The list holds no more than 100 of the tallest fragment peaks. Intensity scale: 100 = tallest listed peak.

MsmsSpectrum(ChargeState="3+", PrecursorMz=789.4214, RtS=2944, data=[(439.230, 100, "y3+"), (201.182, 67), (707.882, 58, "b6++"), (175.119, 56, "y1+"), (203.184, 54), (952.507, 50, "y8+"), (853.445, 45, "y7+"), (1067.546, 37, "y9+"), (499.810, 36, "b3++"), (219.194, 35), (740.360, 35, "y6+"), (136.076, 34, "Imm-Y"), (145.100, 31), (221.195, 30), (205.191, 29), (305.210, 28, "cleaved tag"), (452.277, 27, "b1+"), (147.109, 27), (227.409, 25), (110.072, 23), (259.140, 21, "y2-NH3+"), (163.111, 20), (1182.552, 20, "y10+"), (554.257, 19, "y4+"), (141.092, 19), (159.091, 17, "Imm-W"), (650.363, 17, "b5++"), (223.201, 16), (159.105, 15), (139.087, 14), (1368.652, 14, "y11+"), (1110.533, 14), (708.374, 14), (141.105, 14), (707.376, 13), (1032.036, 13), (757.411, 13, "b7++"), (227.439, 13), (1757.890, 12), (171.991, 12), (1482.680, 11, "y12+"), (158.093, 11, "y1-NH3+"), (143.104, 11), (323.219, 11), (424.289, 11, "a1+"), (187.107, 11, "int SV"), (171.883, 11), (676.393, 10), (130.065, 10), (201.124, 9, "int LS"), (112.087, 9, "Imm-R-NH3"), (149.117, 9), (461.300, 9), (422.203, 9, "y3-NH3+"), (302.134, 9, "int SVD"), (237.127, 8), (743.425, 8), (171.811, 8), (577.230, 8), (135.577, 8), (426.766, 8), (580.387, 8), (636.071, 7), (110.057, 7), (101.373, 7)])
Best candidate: (itraq8)-FK(itraq8)NWDDVLSVDYTR
Confidence: 99%
Calculated monoisotopic mass: 2365.2528 Da
Bond coverage: 11 of 13
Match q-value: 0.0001
Observed mass: 2365.242 Da

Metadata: Sample from Capra hircus. The sample: strain: Anhui white goat; material: ovary; itraq mix: prepubertal and pubertal ovaries. Enzymatic digestion was performed using trypsin. Recorded on Q Exactive HF.